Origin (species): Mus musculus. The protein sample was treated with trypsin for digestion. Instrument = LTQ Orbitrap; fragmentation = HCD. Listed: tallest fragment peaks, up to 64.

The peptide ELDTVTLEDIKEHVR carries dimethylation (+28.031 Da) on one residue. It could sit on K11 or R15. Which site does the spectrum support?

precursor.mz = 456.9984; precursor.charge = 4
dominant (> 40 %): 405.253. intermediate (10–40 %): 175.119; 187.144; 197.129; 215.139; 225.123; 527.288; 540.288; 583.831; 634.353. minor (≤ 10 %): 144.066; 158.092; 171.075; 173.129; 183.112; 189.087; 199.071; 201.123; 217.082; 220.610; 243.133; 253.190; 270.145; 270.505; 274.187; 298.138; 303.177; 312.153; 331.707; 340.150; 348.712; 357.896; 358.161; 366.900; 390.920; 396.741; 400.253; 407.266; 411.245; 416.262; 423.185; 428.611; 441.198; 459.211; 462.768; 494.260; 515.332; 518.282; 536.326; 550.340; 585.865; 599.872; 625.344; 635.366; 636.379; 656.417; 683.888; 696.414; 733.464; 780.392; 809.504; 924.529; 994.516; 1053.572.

The assignment to K11 agrees with y1 at 175.119, y3 at 411.245 and y4 at 540.288, while the assignment to R15 does not. So it is K11: ELDTVTLEDIK(+28.03)EHVR.

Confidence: 90%
Matched peaks: 158.092 -> y1-NH3; 173.129 -> int. TV-CO; 175.119 -> y1; 183.112 -> int. TV-H2O; 189.087 -> int. DT-CO; 199.071 -> int. DT-H2O; 201.123 -> int. TV; 215.139 -> a2; 217.082 -> int. DT; 225.123 -> b2-H2O; 243.133 -> b2; 270.505 -> y6^3; 274.187 -> y2; 340.150 -> b3-H2O; 348.712 -> y5^2; 358.161 -> b3; 396.741 -> y6-NH3^2; 405.253 -> y6^2; 411.245 -> y3; 441.198 -> b4-H2O; 459.211 -> b4; 462.768 -> y7^2; 518.282 -> y8-H2O^2; 527.288 -> y8^2; 540.288 -> y4; 583.831 -> y9^2; 625.344 -> y10-H2O^2; 634.353 -> y10^2; 683.888 -> y11^2; 696.414 -> y5; 809.504 -> y6; 924.529 -> y7; 1053.572 -> y8